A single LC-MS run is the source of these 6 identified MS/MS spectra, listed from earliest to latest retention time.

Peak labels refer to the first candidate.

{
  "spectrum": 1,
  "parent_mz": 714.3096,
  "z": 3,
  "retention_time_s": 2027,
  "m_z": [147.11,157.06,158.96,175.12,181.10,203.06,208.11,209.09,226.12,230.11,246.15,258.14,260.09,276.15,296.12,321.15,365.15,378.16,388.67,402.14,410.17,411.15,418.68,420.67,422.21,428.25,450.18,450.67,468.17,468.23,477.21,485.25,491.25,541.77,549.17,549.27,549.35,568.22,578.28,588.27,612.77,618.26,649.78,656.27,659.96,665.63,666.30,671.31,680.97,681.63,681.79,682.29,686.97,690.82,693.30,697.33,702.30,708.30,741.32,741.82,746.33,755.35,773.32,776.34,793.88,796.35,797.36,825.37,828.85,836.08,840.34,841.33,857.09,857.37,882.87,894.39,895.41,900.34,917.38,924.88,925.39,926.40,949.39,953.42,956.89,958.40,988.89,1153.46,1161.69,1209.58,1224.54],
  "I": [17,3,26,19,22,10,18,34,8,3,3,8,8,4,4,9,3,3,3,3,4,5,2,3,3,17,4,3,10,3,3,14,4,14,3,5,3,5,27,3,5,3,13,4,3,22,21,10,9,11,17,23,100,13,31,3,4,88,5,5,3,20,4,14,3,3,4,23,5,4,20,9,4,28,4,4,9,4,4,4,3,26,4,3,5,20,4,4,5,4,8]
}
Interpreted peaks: y1+ (147.11), y2+ (276.15), y4+ (491.25), y5+ (578.28), y6+ (693.30), y7+ (840.34), y7++ (420.67), y8+ (953.42), y8++ (477.21), y11+ (1224.54), y11++ (612.77), y12++ (690.82), y13++ (755.35), y14++ (828.85), y15++ (857.37), y17++ (958.40), b2+ (226.12), b8+ (917.38), y2-H2O+ (258.14), y7-CH4SO+ (776.34), y7-CH4SO++ (388.67), y13-H2O++ (746.33), y15-CH4SO++ (825.37), y17-CH4SO++ (926.40), y17-H2O++ (949.39), b2-H2O+ (208.11), b2-NH3+ (209.09), b3-NH3+ (296.12), b4-H2O+ (410.17), b4-NH3+ (411.15), b5-NH3+ (468.17), b8-NH3+ (900.34), b8-H2O++ (450.18), b8-NH3++ (450.67), b14-H2O++ (773.32), b17-NH3++ (924.88), b18-H2O++ (988.89), precursor-H2O+++ (708.30), internal SD (203.06), internal SDG (260.09)
Potential peptides: {"QPSDGM(ox)ERPSSLM(ox)DSSQEK": "firm, 99%"}

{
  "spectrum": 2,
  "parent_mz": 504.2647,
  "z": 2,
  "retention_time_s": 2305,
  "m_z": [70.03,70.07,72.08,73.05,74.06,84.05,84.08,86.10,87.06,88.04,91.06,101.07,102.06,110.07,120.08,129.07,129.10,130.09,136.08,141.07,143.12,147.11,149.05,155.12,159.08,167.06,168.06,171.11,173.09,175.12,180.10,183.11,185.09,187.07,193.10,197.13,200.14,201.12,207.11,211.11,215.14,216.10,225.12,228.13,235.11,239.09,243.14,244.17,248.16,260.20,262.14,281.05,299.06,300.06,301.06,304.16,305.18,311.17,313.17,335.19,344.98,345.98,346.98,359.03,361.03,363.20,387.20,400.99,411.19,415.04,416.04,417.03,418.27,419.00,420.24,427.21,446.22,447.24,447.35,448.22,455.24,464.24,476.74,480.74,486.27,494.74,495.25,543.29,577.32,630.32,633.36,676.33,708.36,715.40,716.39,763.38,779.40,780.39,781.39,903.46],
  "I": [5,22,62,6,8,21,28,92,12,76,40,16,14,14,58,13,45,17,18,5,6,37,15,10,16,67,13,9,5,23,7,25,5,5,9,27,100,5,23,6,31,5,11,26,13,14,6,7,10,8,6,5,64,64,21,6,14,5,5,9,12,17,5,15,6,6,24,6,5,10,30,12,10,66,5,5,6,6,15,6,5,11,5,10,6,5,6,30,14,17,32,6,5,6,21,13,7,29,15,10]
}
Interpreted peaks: y1+ (147.11), y2+ (248.16), y3+ (305.18), y4+ (418.27), y6+ (633.36), y7+ (780.39), y8++ (447.24), b2+ (228.13), y1-H2O+ (129.10), y1-NH3+ (130.09), y4-NH3++ (201.12), y7-CH4SO+ (716.39), b2-NH3+ (211.11), b3-CH4SO+ (311.17), a1+ (87.06), a2+ (200.14), Imm-T (74.06), Imm-Q-NH3 (84.05), Imm-K-NH3 (84.08), Imm-L/I (86.10), Imm-Q (101.07)
Potential peptides: {"NLM(ox)SQLGTK": "firm, 99%"}

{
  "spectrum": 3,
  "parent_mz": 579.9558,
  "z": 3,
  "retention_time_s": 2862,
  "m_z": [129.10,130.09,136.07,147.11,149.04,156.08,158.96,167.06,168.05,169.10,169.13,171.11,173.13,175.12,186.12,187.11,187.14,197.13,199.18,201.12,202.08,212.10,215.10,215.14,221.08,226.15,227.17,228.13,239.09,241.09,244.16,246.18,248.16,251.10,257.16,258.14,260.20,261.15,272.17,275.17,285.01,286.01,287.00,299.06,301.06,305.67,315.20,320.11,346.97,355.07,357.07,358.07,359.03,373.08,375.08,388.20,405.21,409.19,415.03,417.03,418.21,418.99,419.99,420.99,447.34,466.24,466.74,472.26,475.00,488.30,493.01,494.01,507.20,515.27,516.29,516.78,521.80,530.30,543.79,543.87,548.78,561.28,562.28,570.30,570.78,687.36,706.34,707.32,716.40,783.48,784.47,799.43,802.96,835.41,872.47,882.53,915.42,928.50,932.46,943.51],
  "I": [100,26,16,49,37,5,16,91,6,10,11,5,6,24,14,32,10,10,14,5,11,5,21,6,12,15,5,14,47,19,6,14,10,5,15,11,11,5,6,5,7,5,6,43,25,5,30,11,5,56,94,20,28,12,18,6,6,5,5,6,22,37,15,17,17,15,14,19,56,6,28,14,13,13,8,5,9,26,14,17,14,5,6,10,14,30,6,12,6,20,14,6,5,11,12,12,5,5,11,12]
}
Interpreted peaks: y1+ (147.11), y2+ (261.15), y4+ (507.20), y6+ (707.32), b7+ (835.41), b7++ (418.21), b8+ (932.46), b8++ (466.74), y1-H2O+ (129.10), y1-NH3+ (130.09)
Potential peptides: {"RELHGQNPVVTPC(mmts)NK": "good, 90%"}

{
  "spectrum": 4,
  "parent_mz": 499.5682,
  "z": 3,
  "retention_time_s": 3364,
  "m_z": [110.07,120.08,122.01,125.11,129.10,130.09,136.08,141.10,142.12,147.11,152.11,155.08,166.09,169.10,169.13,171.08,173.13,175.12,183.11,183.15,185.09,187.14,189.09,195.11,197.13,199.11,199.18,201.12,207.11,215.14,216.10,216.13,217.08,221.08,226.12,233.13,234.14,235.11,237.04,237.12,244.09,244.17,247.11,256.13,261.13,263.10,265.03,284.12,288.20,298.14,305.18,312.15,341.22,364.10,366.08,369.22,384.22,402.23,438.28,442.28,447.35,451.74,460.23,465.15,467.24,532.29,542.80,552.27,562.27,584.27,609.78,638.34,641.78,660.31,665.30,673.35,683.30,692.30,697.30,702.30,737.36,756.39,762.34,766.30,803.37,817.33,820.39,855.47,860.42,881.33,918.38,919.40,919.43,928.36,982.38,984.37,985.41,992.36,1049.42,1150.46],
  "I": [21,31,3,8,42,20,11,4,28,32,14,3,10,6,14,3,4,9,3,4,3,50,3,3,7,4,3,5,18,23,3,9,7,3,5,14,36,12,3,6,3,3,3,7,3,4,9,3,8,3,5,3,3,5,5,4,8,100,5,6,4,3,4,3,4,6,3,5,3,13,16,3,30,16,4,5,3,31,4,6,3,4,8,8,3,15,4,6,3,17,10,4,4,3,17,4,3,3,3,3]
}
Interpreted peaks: y1+ (147.11), y2+ (234.14), y3+ (305.18), y4+ (402.23), y8++ (460.23), y10++ (584.27), y11++ (641.78), y12++ (692.30), b2+ (215.14), y1-H2O+ (129.10), y1-NH3+ (130.09), y2-H2O+ (216.13), y4-H2O+ (384.22), y7-CH4SO+ (756.39), y7-NH3+ (803.37), y8-CH4SO+ (855.47), y10-CH4SO++ (552.27), y11-CH4SO++ (609.78), y12-CH4SO++ (660.31), y12-H2O++ (683.30), b2-H2O+ (197.13), b3-H2O+ (312.15), a2+ (187.14), internal PAS (256.13), internal DPA (284.12), internal DC(mmts)V (364.10), internal TDC(mmts) (366.08), internal TDC(mmts)V (465.15)
Potential peptides: {"LTDC(mmts)VVM(ox)RDPASK": "firm, 99%"}

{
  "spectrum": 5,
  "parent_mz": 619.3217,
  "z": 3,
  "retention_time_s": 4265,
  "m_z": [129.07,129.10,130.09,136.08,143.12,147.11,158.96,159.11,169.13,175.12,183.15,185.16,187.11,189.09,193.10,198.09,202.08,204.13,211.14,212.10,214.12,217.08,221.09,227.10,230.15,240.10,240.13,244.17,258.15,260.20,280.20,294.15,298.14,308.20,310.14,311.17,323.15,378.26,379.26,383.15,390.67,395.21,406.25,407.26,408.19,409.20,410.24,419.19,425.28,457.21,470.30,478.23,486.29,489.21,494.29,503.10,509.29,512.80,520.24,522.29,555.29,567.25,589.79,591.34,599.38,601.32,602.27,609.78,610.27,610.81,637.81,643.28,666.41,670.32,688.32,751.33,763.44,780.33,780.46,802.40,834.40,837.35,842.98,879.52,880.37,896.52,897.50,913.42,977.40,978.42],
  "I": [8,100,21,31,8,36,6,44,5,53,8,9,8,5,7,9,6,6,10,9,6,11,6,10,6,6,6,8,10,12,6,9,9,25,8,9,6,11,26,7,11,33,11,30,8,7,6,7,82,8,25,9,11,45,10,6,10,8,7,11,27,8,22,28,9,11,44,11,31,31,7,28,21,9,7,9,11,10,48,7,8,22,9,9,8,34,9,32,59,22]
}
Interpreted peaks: y1+ (147.11), y2+ (294.15), y3++ (212.10), y6+ (751.33), y7+ (880.37), y8++ (489.21), b4+ (470.30), b6+ (666.41), b7+ (780.46), b8+ (879.52), y1-H2O+ (129.10), y1-NH3+ (130.09), y8-CH4SO+ (913.42), b2-H2O+ (240.13), b7-NH3+ (763.44), a2+ (230.15)
Potential peptides: {"KEVIPVNVPEAQEEM(ox)K": "firm, 99%"}

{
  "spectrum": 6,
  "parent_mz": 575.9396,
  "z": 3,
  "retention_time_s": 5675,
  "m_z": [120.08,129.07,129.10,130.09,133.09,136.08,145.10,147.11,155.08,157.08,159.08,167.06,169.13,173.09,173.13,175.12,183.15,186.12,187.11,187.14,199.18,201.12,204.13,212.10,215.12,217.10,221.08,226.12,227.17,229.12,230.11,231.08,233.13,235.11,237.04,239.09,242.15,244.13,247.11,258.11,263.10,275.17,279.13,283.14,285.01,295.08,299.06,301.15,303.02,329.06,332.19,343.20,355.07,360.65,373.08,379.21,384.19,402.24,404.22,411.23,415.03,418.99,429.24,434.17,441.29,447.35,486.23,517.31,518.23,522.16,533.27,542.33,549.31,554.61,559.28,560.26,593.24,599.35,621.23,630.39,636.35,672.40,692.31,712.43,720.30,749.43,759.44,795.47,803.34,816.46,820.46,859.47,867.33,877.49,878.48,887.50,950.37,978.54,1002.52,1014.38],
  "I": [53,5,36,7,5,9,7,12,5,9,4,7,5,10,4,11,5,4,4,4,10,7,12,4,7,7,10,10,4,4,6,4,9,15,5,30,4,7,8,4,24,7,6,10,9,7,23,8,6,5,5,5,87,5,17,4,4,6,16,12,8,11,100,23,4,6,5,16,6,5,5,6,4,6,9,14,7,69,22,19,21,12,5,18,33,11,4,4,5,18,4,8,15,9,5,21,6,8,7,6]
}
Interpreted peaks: y1+ (147.11), y2+ (204.13), y3+ (275.17), y4+ (332.19), y5+ (429.24), y5++ (215.12), y6+ (542.33), y7+ (599.35), y8+ (712.43), y9+ (859.47), b2+ (244.13), b4+ (522.16), b5+ (621.23), b6+ (720.30), b6++ (360.65), b7+ (867.33), b7++ (434.17), b8+ (1014.38), y1-H2O+ (129.10), y1-NH3+ (130.09), y2-H2O+ (186.12), y2-NH3+ (187.11), y9-CH4SO+ (795.47), b2-H2O+ (226.12), b7-CH4SO+ (803.34), b8-CH4SO+ (950.37), a5+ (593.24), a6+ (692.31), precursor-CH4SO+++ (554.61), internal PGAG (283.14)
Potential peptides: {"KDC(mmts)EVVM(ox)M(ox)IGLPGAGK": "firm, 99%"}
Another precursor seems to contribute: FDAGELITQR/2 at m/z 575.30, with y1+ (175.12), b2+ (263.10), y3+ (404.22), y4+ (517.31), y5+ (630.39), y6+ (759.44), y7+ (816.46), y8+ (887.50), y9+ (1002.52)

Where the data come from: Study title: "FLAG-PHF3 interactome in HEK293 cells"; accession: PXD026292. Organism of origin: Homo sapiens. The study identifies PHF3 as a reader of the phosphorylated RNA polymerase II C-terminal domain and a regulator of transcription and mRNA stability. This dataset maps the PHF3 interactome: FLAG-tagged PHF3 was transiently expressed in HEK293T cells and immunoprecipitated with anti-FLAG beads, with empty-vector immunoprecipitations as controls, across several independent experiments. Recorded for this sample: strain: HEK293T; material: cells (anti-FLAG immunoprecipitate); time: 48 h after transfection. Cleavage enzyme: trypsin. MS/MS on Q Exactive, fragmentation by HCD.